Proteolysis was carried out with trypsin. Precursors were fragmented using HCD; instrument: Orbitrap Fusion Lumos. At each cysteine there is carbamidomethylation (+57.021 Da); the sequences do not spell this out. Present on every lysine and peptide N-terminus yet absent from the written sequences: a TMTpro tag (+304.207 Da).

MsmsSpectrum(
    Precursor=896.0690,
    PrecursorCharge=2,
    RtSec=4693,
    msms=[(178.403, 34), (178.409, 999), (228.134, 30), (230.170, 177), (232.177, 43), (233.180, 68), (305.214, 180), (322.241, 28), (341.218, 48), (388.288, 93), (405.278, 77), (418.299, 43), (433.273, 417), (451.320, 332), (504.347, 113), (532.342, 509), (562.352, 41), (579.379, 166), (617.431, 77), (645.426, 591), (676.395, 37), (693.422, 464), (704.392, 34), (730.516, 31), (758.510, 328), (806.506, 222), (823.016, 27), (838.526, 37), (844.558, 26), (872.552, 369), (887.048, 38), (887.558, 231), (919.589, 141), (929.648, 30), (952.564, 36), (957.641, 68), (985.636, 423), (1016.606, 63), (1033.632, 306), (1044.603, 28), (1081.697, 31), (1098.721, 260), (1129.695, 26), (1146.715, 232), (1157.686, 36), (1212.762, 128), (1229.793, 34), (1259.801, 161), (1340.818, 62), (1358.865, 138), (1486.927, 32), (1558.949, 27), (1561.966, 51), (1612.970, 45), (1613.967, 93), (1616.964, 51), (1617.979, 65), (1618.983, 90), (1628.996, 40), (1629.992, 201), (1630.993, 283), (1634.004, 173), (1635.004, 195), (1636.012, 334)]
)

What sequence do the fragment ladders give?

The neutral mass calculated from the precursor m/z 896.0690 and charge 2+ is 1790.123 Da.

From a start of water plus a proton (19.018), the y ions read from the C-terminal end:
y1 451.320: +432.302 = K(+304.21)
y2 579.379: +128.059 = Q
y3 693.422: +114.043 = N
y4 806.506: +113.084 = L/I
y5 919.589: +113.083 = L/I
y6 1033.632: +114.043 = N
y7 1146.715: +113.083 = L/I
y8 1259.801: +113.086 = L/I
y9 1358.865: +99.064 = V
Delta mass, final y ion to intact peptide (MH+): 432.27 = Q with the terminal +304.21

For the b series, read from the N-terminus and start from a proton (1.007):
b1 433.273: +432.266 = Q with the terminal +304.21
b2 532.342: +99.069 = V
b3 645.426: +113.084 = L/I
b4 758.510: +113.084 = L/I
b5 872.552: +114.042 = N
b6 985.636: +113.084 = L/I
b7 1098.721: +113.085 = L/I
b8 1212.762: +114.041 = N
b9 1340.818: +128.056 = Q
How far from the last b ion to MH+ minus water? 432.30 = K(+304.21)

The assignment is QVIINLINQK, and calculation gives its mass as 1790.127 Da. The ladders do not distinguish L from I.

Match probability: 99%
Explained peaks: 451.32 = y1; 579.38 = y2; 693.42 = y3; 806.51 = y4; 919.59 = y5; 1033.63 = y6; 1146.72 = y7; 1259.80 = y8; 1358.87 = y9; 433.27 = b1; 532.34 = b2; 645.43 = b3; 758.51 = b4; 872.55 = b5; 985.64 = b6; 1098.72 = b7; 1212.76 = b8; 1340.82 = b9; 562.35 = y2-NH3; 676.40 = y3-NH3; 1016.61 = y6-NH3; 1129.70 = y7-NH3; 1081.70 = b7-NH3; 405.28 = a1; 504.35 = a2; 617.43 = a3; 730.52 = a4; 844.56 = a5; 957.64 = a6; 887.56 = precursor-NH3^2+; 228.13 = internal IN; 341.22 = internal IIN; 305.21 = tag ion